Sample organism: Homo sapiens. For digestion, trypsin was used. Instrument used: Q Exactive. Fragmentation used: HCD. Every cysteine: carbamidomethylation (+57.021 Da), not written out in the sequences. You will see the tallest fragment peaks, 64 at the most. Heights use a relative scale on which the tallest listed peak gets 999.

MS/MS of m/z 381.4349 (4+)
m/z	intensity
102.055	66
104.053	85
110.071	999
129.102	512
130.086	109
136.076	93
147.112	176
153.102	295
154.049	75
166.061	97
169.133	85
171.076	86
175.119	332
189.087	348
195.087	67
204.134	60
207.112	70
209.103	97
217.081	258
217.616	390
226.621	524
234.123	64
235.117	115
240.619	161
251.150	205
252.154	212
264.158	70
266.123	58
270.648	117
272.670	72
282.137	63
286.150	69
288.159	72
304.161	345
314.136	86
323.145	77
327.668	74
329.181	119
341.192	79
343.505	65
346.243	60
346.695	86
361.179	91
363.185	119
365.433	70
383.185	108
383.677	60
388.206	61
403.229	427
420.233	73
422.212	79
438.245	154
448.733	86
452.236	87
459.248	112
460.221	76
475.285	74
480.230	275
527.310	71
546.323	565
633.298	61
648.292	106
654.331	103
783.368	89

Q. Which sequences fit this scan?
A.
1. ERGHM[Oxidation]LENHVER: 99%

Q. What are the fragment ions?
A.
imm H 110.071
y3 403.229
y2 304.161
y1 175.119
b4 480.230
b4^2 240.619
y4^2 270.648
y6-H2O^2 383.185
y5 654.331
y6 783.368
a4 452.236
b5^2 314.136
y7^2 448.733
imm M 104.053
y5^2 327.668
p-CH4SO^4 365.433
b2 286.150
a1 102.055
y6-NH3^2 383.677

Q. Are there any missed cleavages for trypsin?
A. The peptide has 1, after R2.